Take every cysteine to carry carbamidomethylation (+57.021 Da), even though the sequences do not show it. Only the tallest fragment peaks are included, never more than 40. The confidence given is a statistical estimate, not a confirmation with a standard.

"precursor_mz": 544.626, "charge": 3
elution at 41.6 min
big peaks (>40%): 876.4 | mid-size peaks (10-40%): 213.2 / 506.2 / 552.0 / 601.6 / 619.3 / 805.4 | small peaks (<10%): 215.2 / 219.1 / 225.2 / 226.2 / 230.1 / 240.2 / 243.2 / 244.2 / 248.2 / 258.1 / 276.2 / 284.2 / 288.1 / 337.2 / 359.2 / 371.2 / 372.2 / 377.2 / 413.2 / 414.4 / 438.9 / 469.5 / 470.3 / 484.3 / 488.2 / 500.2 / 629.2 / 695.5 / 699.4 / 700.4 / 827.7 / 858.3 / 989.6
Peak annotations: y2 244.2, y4 488.2, y6 699.4, y7^2+ 414.4, y9^2+ 552.0, y10^2+ 601.6, y12^2+ 695.5, b2 243.2, b7 805.4, y4-18 470.3, b2-18 225.2, b4-18 413.2, a2 215.2, y6 iso1 700.4
Potential peptides:
- EIGMVFQKPNPFPK (prob. 0.99)
Elemental formula: C77H118N18O19S
Monoisotopic mass: 1630.8541 Da
Bond coverage: 7 of 13
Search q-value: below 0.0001
Source protein: Phosphate import ATP-binding protein PstB 2 (pstB2, P46341)
Position in protein: 104-117
Species: Bacillus subtilis
Measured neutral mass: 1630.856 Da
Order not shown by the fragments: E1-I2, G3-M4, F6-Q7, P9-N10, P11-F12, P13-K14

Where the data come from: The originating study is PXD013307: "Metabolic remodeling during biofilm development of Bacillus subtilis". The sample was taken from Bacillus subtilis subsp. subtilis NCIB 3610 = ATCC 6051 = DSM 10. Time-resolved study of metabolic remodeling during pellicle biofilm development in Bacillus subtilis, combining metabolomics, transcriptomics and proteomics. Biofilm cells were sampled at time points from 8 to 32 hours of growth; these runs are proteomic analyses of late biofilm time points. Sample details: strain: NCIB 3610; material: pellicle biofilm cells; time: 28 h. Proteins were proteolysed with trypsin. MS2 fragmentation method: HCD. Fragment m/z values are accurate only to about 0.5.